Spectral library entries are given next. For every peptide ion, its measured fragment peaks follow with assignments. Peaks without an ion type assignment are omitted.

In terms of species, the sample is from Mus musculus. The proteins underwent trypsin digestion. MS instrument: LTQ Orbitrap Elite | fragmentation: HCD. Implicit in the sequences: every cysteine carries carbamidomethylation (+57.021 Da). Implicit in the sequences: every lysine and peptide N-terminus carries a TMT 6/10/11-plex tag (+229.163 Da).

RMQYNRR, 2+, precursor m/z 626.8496
(112.087,19) = R-17 immonium
(136.076,7) = Y immonium
(157.109,8) = y1-18
(175.119,100) = y1
(230.170,13) = cleaved tag
(386.271,11) = b1
(500.285,8) = b2-17
(539.790,7) = b6^2
(618.336,59) = p-17^2
(808.442,6) = b4
(850.394,7) = y6-17
(905.452,7) = b5-17
(922.469,11) = b5
(1061.531,10) = b6-17
(1078.565,11) = b6
Conf.: probable

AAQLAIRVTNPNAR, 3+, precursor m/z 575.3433
(101.071,15) = Q immonium
(112.087,25) = R-17 immonium
(158.093,19) = y1-17
(175.119,77) = y1
(200.103,13) = int(AQ)
(212.103,22) = int(NP)
(230.171,100) = cleaved tag
(273.212,13) = a1
(301.209,19) = b1
(372.245,24) = b2
(440.225,20) = y4-17
(457.253,31) = y4
(477.311,13) = b7^2
(500.304,73) = b3
(613.388,38) = b4
(634.390,48) = b10^2
(672.342,27) = y6
(684.426,41) = b5
(771.411,30) = y7
(910.488,23) = y8-17
(1023.571,16) = y9-17
(1094.607,19) = y10-17
Conf.: confident

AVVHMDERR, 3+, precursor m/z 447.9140
(110.071,92) = H immonium
(112.087,9) = R-17 immonium
(158.093,4) = y1-17
(166.114,5) = y2^2
(175.119,33) = y1
(230.171,100) = cleaved tag
(230.636,18) = y3^2
(273.213,23) = a1
(301.208,24) = b1
(372.282,11) = a2
(400.276,43) = b2
(413.685,4) = y6-17^2
(422.199,4) = y6^2
(443.237,8) = y3-17
(460.263,4) = y3
(471.349,7) = a3
(499.346,30) = b3
(558.264,6) = y4-17
(689.304,9) = y5-17
(826.363,4) = y6-17
Conf.: confident